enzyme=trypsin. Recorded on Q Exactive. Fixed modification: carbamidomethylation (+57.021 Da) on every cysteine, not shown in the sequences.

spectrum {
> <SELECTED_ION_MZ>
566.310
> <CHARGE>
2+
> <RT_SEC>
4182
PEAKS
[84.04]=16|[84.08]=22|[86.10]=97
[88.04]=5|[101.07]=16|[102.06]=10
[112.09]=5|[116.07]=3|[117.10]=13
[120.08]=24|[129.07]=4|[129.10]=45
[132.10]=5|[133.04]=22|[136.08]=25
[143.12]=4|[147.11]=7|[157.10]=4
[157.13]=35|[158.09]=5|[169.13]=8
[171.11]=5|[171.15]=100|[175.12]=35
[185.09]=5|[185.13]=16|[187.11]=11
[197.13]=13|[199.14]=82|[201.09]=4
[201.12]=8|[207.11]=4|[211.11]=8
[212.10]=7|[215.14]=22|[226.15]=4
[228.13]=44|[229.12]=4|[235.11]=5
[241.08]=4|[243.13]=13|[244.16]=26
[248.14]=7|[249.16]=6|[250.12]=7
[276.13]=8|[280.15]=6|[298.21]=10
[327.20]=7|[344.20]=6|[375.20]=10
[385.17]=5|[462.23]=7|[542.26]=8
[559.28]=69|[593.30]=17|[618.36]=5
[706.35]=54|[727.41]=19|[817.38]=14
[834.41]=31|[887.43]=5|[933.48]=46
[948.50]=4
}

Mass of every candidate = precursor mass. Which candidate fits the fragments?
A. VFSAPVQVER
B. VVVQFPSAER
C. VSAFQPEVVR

Answer B: VVVQFPSAER. b and y ions matched in the spectrum: 2 for A, 10 for B and 3 for C.

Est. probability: 99%
Annotation: immonium E-H2O (84.04), immonium Q (101.07), immonium E (102.06), immonium R-NH3 (112.09), immonium F (120.08), internal-PS-CO (157.10), y1-NH3 (158.09), a2 (171.15), y1 (175.12), internal-PS (185.09), b2 (199.14), internal-AE (201.09), internal-VQ (228.13), internal-QF-CO (248.14), internal-QF (276.13), y5++ (280.15), b3 (298.21), internal-VVQ (327.20), y3 (375.20), internal-PSAE (385.17), y4 (462.23), y5-NH3 (542.26), y5 (559.28), y6 (706.35), y7-NH3 (817.38), y7 (834.41), y8 (933.48)